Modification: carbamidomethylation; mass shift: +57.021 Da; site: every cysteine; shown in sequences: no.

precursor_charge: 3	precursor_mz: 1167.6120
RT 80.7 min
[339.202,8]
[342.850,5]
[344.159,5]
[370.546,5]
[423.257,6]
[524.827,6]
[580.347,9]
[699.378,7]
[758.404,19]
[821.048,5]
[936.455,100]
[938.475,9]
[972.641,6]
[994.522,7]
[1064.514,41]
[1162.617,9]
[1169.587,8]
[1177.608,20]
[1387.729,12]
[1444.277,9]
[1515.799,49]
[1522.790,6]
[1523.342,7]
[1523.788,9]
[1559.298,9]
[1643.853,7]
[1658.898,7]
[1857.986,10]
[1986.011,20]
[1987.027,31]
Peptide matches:
1. ITGNASAIVSNAARALFAEQPQLIQPGGNAYTSR[Methyl]	very low
Labelled peaks: 339.202 is int PQL, 344.159 is int TGNA, 580.347 is int PQLIQ, 699.378 is b15²⁺, 758.404 is y14²⁺, 936.455 is y9, 1064.514 is y10, 1162.617 is b23²⁺, 1177.608 is y11, 1515.799 is y14, 1522.790 is y29²⁺, 1643.853 is y15, 1857.986 is b19, 1986.011 is b20, 1987.027 is b20 isotope

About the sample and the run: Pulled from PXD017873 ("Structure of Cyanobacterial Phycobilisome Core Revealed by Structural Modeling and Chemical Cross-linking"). The sample was obtained from Synechocystis sp. PCC 6803 substr. GT-S. The study aims to model the structure of the cyanobacterial phycobilisome core and its coupling to the photosystems. Isolated phycobilisome core preparations were cross-linked with an isotope-coded cross-linker, and the cross-links were identified by mass spectrometry. The cross-link restraints were combined with homology modeling. Sample details: treatment: BS3 chemical cross-linking. Digested with trypsin. MS/MS acquired on Q Exactive HF.